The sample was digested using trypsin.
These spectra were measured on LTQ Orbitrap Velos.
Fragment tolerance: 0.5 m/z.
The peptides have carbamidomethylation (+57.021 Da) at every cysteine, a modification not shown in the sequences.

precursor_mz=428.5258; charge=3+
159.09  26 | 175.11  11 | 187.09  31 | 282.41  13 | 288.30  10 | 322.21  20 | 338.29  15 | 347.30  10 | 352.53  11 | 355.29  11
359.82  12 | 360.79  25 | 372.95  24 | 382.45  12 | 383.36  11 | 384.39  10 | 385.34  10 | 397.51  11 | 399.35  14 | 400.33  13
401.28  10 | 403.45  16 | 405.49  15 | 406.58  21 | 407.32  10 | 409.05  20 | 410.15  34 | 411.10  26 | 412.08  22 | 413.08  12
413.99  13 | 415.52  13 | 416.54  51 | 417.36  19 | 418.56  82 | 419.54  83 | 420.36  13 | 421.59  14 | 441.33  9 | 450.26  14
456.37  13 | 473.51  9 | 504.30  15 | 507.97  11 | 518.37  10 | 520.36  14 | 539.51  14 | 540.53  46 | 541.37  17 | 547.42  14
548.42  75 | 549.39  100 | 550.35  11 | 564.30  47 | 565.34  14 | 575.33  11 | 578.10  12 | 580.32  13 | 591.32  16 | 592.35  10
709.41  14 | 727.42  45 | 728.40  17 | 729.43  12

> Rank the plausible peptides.
SVGEM[Oxidation]AENQFR
Reliability: very strong

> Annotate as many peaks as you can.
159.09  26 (a2+) | 175.11  11 (y1+) | 187.09  31 (b2+) | 282.41  13 (unknown) | 288.30  10 (unknown) | 322.21  20 (y2+) | 338.29  15 (unknown) | 347.30  10 (y5++) | 352.53  11 (unknown) | 355.29  11 (unknown)
359.82  12 (unknown) | 360.79  25 (b7++) | 372.95  24 (unknown) | 382.45  12 (unknown) | 383.36  11 (unknown) | 384.39  10 (unknown) | 385.34  10 (unknown) | 397.51  11 (unknown) | 399.35  14 (unknown) | 400.33  13 (unknown)
401.28  10 (unknown) | 403.45  16 (unknown) | 405.49  15 (unknown) | 406.58  21 (unknown) | 407.32  10 (unknown) | 409.05  20 (unknown) | 410.15  34 (unknown) | 411.10  26 (unknown) | 412.08  22 (unknown) | 413.08  12 (unknown)
413.99  13 (unknown) | 415.52  13 (unknown) | 416.54  51 (unknown) | 417.36  19 (unknown) | 418.56  82 (unknown) | 419.54  83 (unknown) | 420.36  13 (unknown) | 421.59  14 (unknown) | 441.33  9 (unknown) | 450.26  14 (y3+)
456.37  13 (y7++) | 473.51  9 (unknown) | 504.30  15 (unknown) | 507.97  11 (unknown) | 518.37  10 (unknown) | 520.36  14 (unknown) | 539.51  14 (unknown) | 540.53  46 (unknown) | 541.37  17 (unknown) | 547.42  14 (unknown)
548.42  75 (unknown) | 549.39  100 (y9++) | 550.35  11 (unknown) | 564.30  47 (y4+) | 565.34  14 (y4+ isotope) | 575.33  11 (unknown) | 578.10  12 (unknown) | 580.32  13 (unknown) | 591.32  16 (b6+) | 592.35  10 (unknown)
709.41  14 (unknown) | 727.42  45 (unknown) | 728.40  17 (unknown) | 729.43  12 (unknown)